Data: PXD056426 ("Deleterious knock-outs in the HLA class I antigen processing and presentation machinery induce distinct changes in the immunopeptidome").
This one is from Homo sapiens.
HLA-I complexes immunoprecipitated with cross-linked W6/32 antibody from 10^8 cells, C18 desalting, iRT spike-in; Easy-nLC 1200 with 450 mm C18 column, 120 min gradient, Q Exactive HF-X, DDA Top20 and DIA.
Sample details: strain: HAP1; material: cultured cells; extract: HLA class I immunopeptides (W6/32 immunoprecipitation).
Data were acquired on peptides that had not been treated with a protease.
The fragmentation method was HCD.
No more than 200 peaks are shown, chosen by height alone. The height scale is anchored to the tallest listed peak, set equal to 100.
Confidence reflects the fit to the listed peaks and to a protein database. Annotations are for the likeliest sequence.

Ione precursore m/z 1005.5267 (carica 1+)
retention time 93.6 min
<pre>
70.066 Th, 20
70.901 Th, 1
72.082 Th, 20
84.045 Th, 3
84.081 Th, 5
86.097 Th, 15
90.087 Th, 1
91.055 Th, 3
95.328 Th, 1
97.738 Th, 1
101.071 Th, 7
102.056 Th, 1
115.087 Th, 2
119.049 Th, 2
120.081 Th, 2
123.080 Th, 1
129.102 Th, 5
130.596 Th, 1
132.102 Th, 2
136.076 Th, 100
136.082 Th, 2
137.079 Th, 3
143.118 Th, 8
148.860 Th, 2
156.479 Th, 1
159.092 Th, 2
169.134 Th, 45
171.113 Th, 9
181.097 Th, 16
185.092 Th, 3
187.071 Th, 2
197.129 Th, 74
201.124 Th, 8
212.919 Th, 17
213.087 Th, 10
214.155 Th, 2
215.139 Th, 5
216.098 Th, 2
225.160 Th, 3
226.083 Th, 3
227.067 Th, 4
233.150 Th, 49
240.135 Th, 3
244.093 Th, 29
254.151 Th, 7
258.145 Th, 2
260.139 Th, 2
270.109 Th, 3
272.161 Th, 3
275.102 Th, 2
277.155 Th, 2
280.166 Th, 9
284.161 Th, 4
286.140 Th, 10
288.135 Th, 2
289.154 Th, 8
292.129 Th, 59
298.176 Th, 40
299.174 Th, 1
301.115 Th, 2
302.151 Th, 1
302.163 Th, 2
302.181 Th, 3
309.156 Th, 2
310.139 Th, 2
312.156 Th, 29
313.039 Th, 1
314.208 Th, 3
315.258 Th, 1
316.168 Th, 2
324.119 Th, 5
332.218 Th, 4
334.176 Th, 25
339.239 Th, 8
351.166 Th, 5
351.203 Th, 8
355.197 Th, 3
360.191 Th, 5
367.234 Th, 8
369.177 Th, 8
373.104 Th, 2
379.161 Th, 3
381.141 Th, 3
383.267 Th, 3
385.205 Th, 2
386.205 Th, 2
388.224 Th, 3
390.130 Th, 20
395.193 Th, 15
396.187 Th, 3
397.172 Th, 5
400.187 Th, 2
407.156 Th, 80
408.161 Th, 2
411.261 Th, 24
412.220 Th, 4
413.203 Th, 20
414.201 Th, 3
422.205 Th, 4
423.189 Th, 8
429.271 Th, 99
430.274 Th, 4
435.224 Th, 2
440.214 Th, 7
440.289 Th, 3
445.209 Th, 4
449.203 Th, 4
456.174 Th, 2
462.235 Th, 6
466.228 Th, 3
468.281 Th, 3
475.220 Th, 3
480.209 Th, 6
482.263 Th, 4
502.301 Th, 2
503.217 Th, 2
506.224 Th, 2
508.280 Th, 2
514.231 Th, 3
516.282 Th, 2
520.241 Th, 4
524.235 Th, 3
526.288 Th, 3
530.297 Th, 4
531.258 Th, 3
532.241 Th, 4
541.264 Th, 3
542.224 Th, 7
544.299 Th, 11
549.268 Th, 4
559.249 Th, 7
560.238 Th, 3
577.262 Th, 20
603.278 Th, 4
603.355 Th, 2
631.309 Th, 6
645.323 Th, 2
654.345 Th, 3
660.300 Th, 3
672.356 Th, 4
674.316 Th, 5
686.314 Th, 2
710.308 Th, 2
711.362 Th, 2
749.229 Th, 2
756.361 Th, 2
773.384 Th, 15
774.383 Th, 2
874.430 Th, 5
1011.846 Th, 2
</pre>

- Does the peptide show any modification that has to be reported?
  The answer is no.

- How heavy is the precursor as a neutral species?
  Evaluating 1 × (m/z − 1.00728) gives 1004.519 Da.

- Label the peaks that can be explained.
  132.102	y1 +L
233.150	y2 +T
332.218	y3 +V
429.271	y4 +P
544.299	y5 +D
672.356	y6 +Q
171.113	b2 +GL
334.176	b3 +Y
462.235	b4 +Q
577.262	b5 +D
674.316	b6 +P
773.384	b7 +V
874.430	b8 +T
215.139	y2-H2O
314.208	y3-H2O
411.261	y4-H2O
526.288	y5-H2O
654.345	y6-H2O
445.209	b4-NH3
559.249	b5-H2O
560.238	b5-NH3
756.361	b7-NH3
143.118	a2
549.268	a5
280.166	internal PVT-H2O
298.176	internal PVT
312.156	internal DPV
407.156	internal YQD
413.203	internal DPVT
440.214	internal QDPV
520.241	internal LYQD
70.066	imm(P)
72.082	imm(V)
84.045	imm(Q-NH3)
86.097	imm(L/I)
101.071	imm(Q)
136.076	imm(Y)
137.079	imm(Y) M+1
408.161	internal YQD M+1
430.274	y4 M+1
774.383	b7 M+1

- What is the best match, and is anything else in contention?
  GLYQDPVTL
P(correct): 99%

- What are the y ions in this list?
  y1, y2, y3, y4, y5 and y6.

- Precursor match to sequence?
  m/z (calc) = 1005.5251; error = +1.6 ppm.

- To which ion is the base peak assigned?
  It is imm(Y) at m/z 136.076: the immonium ion of tyrosine.

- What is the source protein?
  E3 ubiquitin-protein ligase TRIM65 (TRIM65, Q6PJ69), residues 17 to 25.